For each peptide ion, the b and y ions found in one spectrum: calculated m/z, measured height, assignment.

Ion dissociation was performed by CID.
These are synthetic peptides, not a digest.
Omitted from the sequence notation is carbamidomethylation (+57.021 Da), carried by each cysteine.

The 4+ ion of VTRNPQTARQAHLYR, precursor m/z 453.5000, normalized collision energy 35
x=727.8842 y=1 "y12²⁺"
x=696.3787 y=2 "b6"
x=680.8633 y=12 "b12²⁺"
x=670.8627 y=2 "y11²⁺"
x=622.3364 y=9 "y10²⁺"
x=612.3338 y=29 "b11²⁺"
x=588.3253 y=3 "y4"
x=576.8152 y=4 "b10²⁺"
x=571.3082 y=100 "y14³⁺"
x=568.3202 y=1 "b5"
x=558.3071 y=48 "y9²⁺"
x=537.6256 y=37 "y13³⁺"
x=507.7832 y=16 "y8²⁺"
x=491.9393 y=2 "b13³⁺"
x=485.5919 y=5 "y12³⁺"
x=472.2647 y=6 "y7²⁺"
x=471.2674 y=21 "b4"
x=447.5776 y=29 "y11³⁺"
x=434.7354 y=1 "b8²⁺"
x=415.2267 y=4 "y10³⁺"
x=399.2169 y=2 "b7²⁺"
x=384.8793 y=3 "b10³⁺"
x=372.5405 y=3 "y9³⁺"
x=357.2245 y=2 "b3"
x=348.6930 y=5 "b6²⁺"
x=338.8579 y=2 "y8³⁺"
x=338.1823 y=13 "y2"
x=294.6663 y=4 "y4²⁺"
x=284.6637 y=4 "b5²⁺"
x=226.1368 y=4 "y3²⁺"
x=201.1234 y=3 "b2"
x=175.1190 y=7 "y1"

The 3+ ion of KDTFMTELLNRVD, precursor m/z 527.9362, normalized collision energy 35
x=966.4601 y=4 "b8"
x=853.3760 y=7 "b7"
x=729.4254 y=3 "y6"
x=724.8820 y=100 "b12²⁺"
x=675.3477 y=26 "b11²⁺"
x=623.2858 y=2 "b5"
x=616.3413 y=16 "y5"
x=597.2972 y=2 "b10²⁺"
x=540.2757 y=9 "b9²⁺"
x=503.2572 y=25 "y4"
x=483.7337 y=33 "b8²⁺"
x=480.2614 y=2 "y8²⁺"
x=427.1917 y=2 "b7²⁺"
x=389.2143 y=3 "y3"
x=365.2163 y=4 "y6²⁺"
x=308.6743 y=3 "y5²⁺"
x=233.1132 y=3 "y2"

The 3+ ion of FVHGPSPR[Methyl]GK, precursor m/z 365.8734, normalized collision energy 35
x=712.4100 y=1 "y7"
x=655.3886 y=2 "y6"
x=474.7723 y=6 "y9²⁺"
x=441.2245 y=1 "b4"
x=425.2381 y=100 "y8²⁺"
x=384.2030 y=9 "b3"
x=356.7086 y=40 "y7²⁺"
x=328.1979 y=5 "y6²⁺"
x=247.1441 y=8 "b2"

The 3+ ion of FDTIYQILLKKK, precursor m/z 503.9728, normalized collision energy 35
x=742.5549 y=1 "y6"
x=682.4028 y=45 "b11²⁺"
x=629.4709 y=4 "y5"
x=624.4079 y=100 "y10²⁺"
x=618.3553 y=2 "b10²⁺"
x=573.8841 y=29 "y9²⁺"
x=517.3420 y=35 "y8²⁺"
x=516.3868 y=2 "y4"
x=477.2344 y=4 "b4"
x=435.8104 y=5 "y7²⁺"
x=403.3027 y=1 "y3"
x=371.7811 y=2 "y6²⁺"
x=364.1503 y=5 "b3"
x=315.2391 y=1 "y5²⁺"
x=275.2078 y=2 "y2"
x=263.1026 y=30 "b2"

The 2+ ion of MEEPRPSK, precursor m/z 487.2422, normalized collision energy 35
x=842.4366 y=18 "y7"
x=827.3716 y=5 "b7"
x=713.3940 y=60 "y6"
x=643.2868 y=10 "b5"
x=584.3515 y=100 "y5"
x=421.7220 y=10 "y7²⁺"
x=390.1329 y=26 "b3"
x=357.2007 y=14 "y6²⁺"
x=331.1976 y=7 "y3"
x=292.6794 y=4 "y5²⁺"
x=261.0904 y=37 "b2"
x=234.1448 y=2 "y2"

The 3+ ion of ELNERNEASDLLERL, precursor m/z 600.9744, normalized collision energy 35
x=1159.5953 y=2 "y10"
x=1158.5022 y=3 "b10"
x=956.4432 y=5 "b8"
x=916.5098 y=9 "y8"
x=885.4061 y=2 "b7"
x=845.4727 y=38 "y7"
x=836.4366 y=10 "y14²⁺"
x=835.4106 y=31 "b14²⁺"
x=779.8947 y=43 "y13²⁺"
x=758.4407 y=26 "y6"
x=757.3601 y=11 "b13²⁺"
x=756.3635 y=2 "b6"
x=722.8732 y=12 "y12²⁺"
x=692.8388 y=33 "b12²⁺"
x=658.3519 y=7 "y11²⁺"
x=643.4138 y=26 "y5"
x=642.3206 y=2 "b5"
x=636.2968 y=31 "b11²⁺"
x=580.3013 y=35 "y10²⁺"
x=530.3297 y=100 "y4"
x=523.2798 y=2 "y9²⁺"
x=522.2413 y=11 "b9²⁺"
x=486.2195 y=2 "b4"
x=478.7253 y=17 "b8²⁺"
x=458.7585 y=4 "y8²⁺"
x=443.2067 y=5 "b7²⁺"
x=423.2400 y=6 "y7²⁺"
x=417.2456 y=64 "y3"
x=379.7240 y=2 "y6²⁺"
x=357.1768 y=3 "b3"
x=322.2105 y=6 "y5²⁺"
x=288.2030 y=8 "y2"
x=265.6685 y=1 "y4²⁺"
x=243.1339 y=3 "b2"

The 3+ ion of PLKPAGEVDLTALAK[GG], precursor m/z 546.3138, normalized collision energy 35
x=1192.6572 y=2 "b12"
x=1121.6201 y=1 "b11"
x=1020.5724 y=5 "b10"
x=944.5411 y=5 "y8"
x=907.4883 y=16 "b9"
x=845.4727 y=27 "y7"
x=792.4614 y=16 "b8"
x=770.4407 y=4 "y14²⁺"
x=730.4457 y=13 "y6"
x=713.8986 y=15 "y13²⁺"
x=693.3930 y=21 "b7"
x=688.8928 y=47 "b14²⁺"
x=653.3743 y=35 "b13²⁺"
x=649.8512 y=6 "y12²⁺"
x=617.3617 y=53 "y5"
x=601.3248 y=1 "y11²⁺"
x=596.8323 y=23 "b12²⁺"
x=565.8062 y=4 "y10²⁺"
x=564.3504 y=5 "b6"
x=561.3137 y=16 "b11²⁺"
x=537.2955 y=25 "y9²⁺"
x=516.3140 y=38 "y4"
x=510.7899 y=50 "b10²⁺"
x=507.3289 y=9 "b5"
x=472.7742 y=5 "y8²⁺"
x=454.2478 y=53 "b9²⁺"
x=445.2769 y=44 "y3"
x=436.2918 y=5 "b4"
x=423.2400 y=2 "y7²⁺"
x=396.7343 y=51 "b8²⁺"
x=365.7265 y=3 "y6²⁺"
x=347.2001 y=11 "b7²⁺"
x=339.2391 y=34 "b3"
x=332.1928 y=88 "y2"
x=309.1845 y=4 "y5²⁺"
x=282.6788 y=1 "b6²⁺"
x=261.1557 y=100 "y1"
x=211.1441 y=7 "b2"

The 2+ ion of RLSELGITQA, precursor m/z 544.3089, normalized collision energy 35
x=870.5043 y=29 "b8"
x=769.4567 y=100 "b7"
x=656.3726 y=8 "b6"
x=602.3508 y=4 "y6"
x=599.3511 y=13 "b5"
x=499.7851 y=49 "b9²⁺"
x=489.2667 y=7 "y5"
x=486.2671 y=10 "b4"
x=435.7558 y=22 "b8²⁺"
x=432.2453 y=2 "y4"
x=385.2320 y=8 "b7²⁺"
x=357.2245 y=1 "b3"
x=319.1612 y=37 "y3"
x=270.1924 y=1 "b2"
x=218.1135 y=9 "y2"

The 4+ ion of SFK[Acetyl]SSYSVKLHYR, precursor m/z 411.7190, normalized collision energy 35
x=829.3727 y=1 "b7"
x=742.3406 y=1 "b6"
x=716.4202 y=2 "y5"
x=620.3276 y=7 "y10²⁺"
x=588.3253 y=11 "y4"
x=585.3137 y=4 "b10²⁺"
x=579.2773 y=11 "b5"
x=576.8116 y=8 "y9²⁺"
x=533.2957 y=25 "y8²⁺"
x=519.6122 y=1 "y12³⁺"
x=492.2453 y=11 "b4"
x=490.5856 y=1 "b12³⁺"
x=475.2412 y=10 "y3"
x=464.7242 y=16 "b8²⁺"
x=451.7640 y=100 "y7²⁺"
x=436.2312 y=4 "b11³⁺"
x=405.2133 y=9 "b3"
x=390.5449 y=4 "b10³⁺"
x=384.8769 y=6 "y9³⁺"
x=358.7137 y=12 "y5²⁺"
x=355.8662 y=26 "y8³⁺"
x=352.8502 y=3 "b9³⁺"
x=338.1823 y=8 "y2"
x=301.5117 y=16 "y7³⁺"
x=294.6663 y=2 "y4²⁺"
x=290.1423 y=2 "b5²⁺"
x=272.5011 y=3 "y6³⁺"
x=238.1242 y=21 "y3²⁺"
x=235.1077 y=2 "b2"
x=196.7799 y=1 "y4³⁺"
x=175.1190 y=2 "y1"
x=159.0853 y=2 "y3³⁺"

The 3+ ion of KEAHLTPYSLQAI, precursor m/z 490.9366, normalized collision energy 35
x=671.8537 y=2 "y12²⁺"
x=670.3539 y=100 "b12²⁺"
x=634.8353 y=65 "b11²⁺"
x=579.3250 y=1 "b5"
x=571.8138 y=5 "y10²⁺"
x=570.8060 y=7 "b10²⁺"
x=514.2640 y=2 "b9²⁺"
x=470.7480 y=2 "b8²⁺"
x=340.6899 y=1 "b6²⁺"
x=331.1976 y=2 "y3"
x=203.1390 y=13 "y2"

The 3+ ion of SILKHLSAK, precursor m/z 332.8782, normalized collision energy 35
x=579.3613 y=2 "b5"
x=555.3250 y=12 "y5"
x=455.2976 y=3 "y8²⁺"
x=425.7609 y=2 "b8²⁺"
x=418.2660 y=5 "y4"
x=398.7556 y=100 "y7²⁺"
x=390.2423 y=7 "b7²⁺"
x=346.7263 y=2 "b6²⁺"
x=342.2136 y=4 "y6²⁺"
x=314.2074 y=1 "b3"
x=305.1819 y=8 "y3"
x=290.1843 y=3 "b5²⁺"
x=278.1661 y=3 "y5²⁺"
x=209.6366 y=4 "y4²⁺"
x=201.1234 y=12 "b2"
x=147.1128 y=2 "y1"

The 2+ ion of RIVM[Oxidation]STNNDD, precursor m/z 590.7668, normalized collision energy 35
x=1024.4252 y=1 "y9"
x=932.4619 y=15 "b8"
x=911.3411 y=1 "y8"
x=818.4189 y=16 "b7"
x=812.2727 y=21 "y7"
x=704.3760 y=22 "b6"
x=665.2373 y=21 "y6"
x=603.3283 y=11 "b5"
x=578.2053 y=14 "y5"
x=524.2480 y=100 "b9²⁺"
x=516.2963 y=76 "b4"
x=477.1576 y=18 "y4"
x=466.7346 y=16 "b8²⁺"
x=409.7131 y=5 "b7²⁺"
x=369.2609 y=35 "b3"
x=363.1147 y=11 "y3"
x=249.0717 y=4 "y2"

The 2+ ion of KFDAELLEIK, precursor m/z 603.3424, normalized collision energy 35
x=1077.5826 y=100 "y9"
x=1059.5721 y=23 "b9"
x=946.4880 y=72 "b8"
x=930.5142 y=67 "y8"
x=817.4454 y=15 "b7"
x=815.4873 y=34 "y7"
x=744.4502 y=13 "y6"
x=704.3614 y=10 "b6"
x=615.4076 y=16 "y5"
x=591.2773 y=10 "b5"
x=539.2950 y=5 "y9²⁺"
x=530.2897 y=2 "b9²⁺"
x=502.3235 y=11 "y4"
x=473.7477 y=2 "b8²⁺"
x=462.2347 y=3 "b4"
x=409.2263 y=1 "b7²⁺"
x=408.2473 y=1 "y7²⁺"
x=391.1976 y=10 "b3"
x=389.2395 y=6 "y3"
x=372.7287 y=3 "y6²⁺"
x=276.1707 y=7 "b2"
x=260.1969 y=34 "y2"

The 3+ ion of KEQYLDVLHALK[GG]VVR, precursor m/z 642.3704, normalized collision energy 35
x=1263.7532 y=1 "y10"
x=1197.6262 y=2 "b10"
x=1148.7262 y=3 "y9"
x=1126.5891 y=3 "b9"
x=1049.6578 y=6 "y8"
x=989.5302 y=29 "b8"
x=936.5737 y=24 "y7"
x=899.0045 y=100 "y14²⁺"
x=876.4462 y=18 "b7"
x=875.9962 y=18 "b14²⁺"
x=834.4832 y=33 "y13²⁺"
x=826.4620 y=34 "b13²⁺"
x=799.5148 y=79 "y6"
x=777.3777 y=34 "b6"
x=776.9277 y=11 "b12²⁺"
x=770.4539 y=31 "y12²⁺"
x=728.4777 y=41 "y5"
x=688.9222 y=14 "y11²⁺"
x=662.3508 y=6 "b5"
x=655.8588 y=5 "b11²⁺"
x=632.3802 y=47 "y10²⁺"
x=615.3937 y=44 "y4"
x=599.3168 y=28 "b10²⁺"
x=574.8668 y=81 "y9²⁺"
x=563.7982 y=55 "b9²⁺"
x=549.2667 y=10 "b4"
x=525.3325 y=9 "y8²⁺"
x=495.2687 y=3 "b8²⁺"
x=468.7905 y=66 "y7²⁺"
x=400.2610 y=3 "y6²⁺"
x=389.1925 y=6 "b6²⁺"
x=386.2034 y=3 "b3"
x=373.2558 y=11 "y3"
x=364.7425 y=2 "y5²⁺"
x=331.6790 y=6 "b5²⁺"
x=275.1370 y=1 "b4²⁺"
x=274.1874 y=6 "y2"
x=258.1448 y=3 "b2"